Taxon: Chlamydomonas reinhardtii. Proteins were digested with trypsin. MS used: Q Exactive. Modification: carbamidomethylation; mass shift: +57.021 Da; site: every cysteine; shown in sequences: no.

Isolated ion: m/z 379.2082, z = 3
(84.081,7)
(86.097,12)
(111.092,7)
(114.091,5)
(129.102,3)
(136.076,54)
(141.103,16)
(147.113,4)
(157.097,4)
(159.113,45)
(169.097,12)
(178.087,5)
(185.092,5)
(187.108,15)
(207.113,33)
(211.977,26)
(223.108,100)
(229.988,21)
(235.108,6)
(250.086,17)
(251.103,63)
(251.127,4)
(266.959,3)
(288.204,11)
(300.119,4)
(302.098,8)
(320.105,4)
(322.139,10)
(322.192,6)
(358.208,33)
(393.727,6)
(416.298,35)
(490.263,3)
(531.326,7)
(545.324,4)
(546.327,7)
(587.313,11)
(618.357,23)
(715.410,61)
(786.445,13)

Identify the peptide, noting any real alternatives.
- VSYAPSDLRK (confidence 99%)

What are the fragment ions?
SY-CO internal (223.108) | SY internal (251.103) | y6 (715.410) | Y immonium (136.076) | a2 (159.113) | y3 (416.298) | YA-CO internal (207.113) | y6++ (358.208) | y5 (618.357) | b2 (187.108) | y7 (786.445) | L/I immonium (86.097) | b2-H2O (169.097) | SYA internal (322.139) | y4 (531.326) | K-NH3 immonium (84.081) | y7++ (393.727) | YA internal (235.108) | PS internal (185.092) | y1 (147.113) | PSD internal (300.119) | PS-CO internal (157.097) | y1-H2O (129.102)